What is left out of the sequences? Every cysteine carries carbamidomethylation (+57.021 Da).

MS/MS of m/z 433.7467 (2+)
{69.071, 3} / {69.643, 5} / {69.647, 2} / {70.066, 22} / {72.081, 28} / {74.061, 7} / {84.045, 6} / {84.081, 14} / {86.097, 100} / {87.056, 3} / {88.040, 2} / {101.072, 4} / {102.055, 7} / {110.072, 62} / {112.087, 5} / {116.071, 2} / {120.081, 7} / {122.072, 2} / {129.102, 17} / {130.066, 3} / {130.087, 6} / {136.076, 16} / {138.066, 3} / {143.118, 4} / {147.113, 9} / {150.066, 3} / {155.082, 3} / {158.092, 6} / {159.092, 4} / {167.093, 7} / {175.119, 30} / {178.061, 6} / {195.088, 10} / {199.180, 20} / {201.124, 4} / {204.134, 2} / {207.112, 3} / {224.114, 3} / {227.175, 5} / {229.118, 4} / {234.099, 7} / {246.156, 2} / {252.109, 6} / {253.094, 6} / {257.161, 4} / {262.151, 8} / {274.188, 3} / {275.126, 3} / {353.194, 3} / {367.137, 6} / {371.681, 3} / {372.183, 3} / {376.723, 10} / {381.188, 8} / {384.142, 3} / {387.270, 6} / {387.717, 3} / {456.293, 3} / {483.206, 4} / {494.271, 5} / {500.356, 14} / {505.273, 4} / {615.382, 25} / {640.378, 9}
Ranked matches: {"GGHDILVR": "99%"}
PTMs: none | Molecular formula: C37H63N13O11 | Precursor error: +2.1 ppm | Cleavages seen: 6 of 7 | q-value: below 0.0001 | Protein match: Coatomer subunit gamma-1 (COPG1, Q9Y678) | Species: Homo sapiens | Observed mass: 865.479 Da | Stretches of unproven order: none
Identified fragments: 86.097 Imm-L/I; 110.072 Imm-H; 175.119 y1; 72.081 Imm-V; 615.382 y5; 199.180 internal-IL-CO; 500.356 y4; 195.088 internal-GH; 376.723 y6²⁺; 234.099 b3-H2O; 167.093 internal-GH-CO; 252.109 b3; 253.094 internal-HD; 367.137 b4; 158.092 y1-NH3; 387.270 y3; 112.087 Imm-R-NH3; 227.175 internal-IL; 229.118 internal-DI; 257.161 y2-NH3; 201.124 internal-DI-CO; 274.188 y2; 87.056 a2; 224.114 a3; 88.040 Imm-D

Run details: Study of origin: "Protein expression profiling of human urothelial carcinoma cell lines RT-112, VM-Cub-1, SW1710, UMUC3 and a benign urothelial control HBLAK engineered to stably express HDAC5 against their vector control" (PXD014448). The origin of the sample is Homo sapiens. The study examines how stable lentiviral overexpression of HDAC5 changes the proteome of four urothelial carcinoma cell lines (RT112, VM-Cub-1, SW1710, UM-UC-3), each compared with its vector-only control. A benign immortalized urothelial cell line (HBLAK) with vector only was included as a non-cancerous reference. Cleaved with trypsin. Acquisition: HCD on Q Exactive.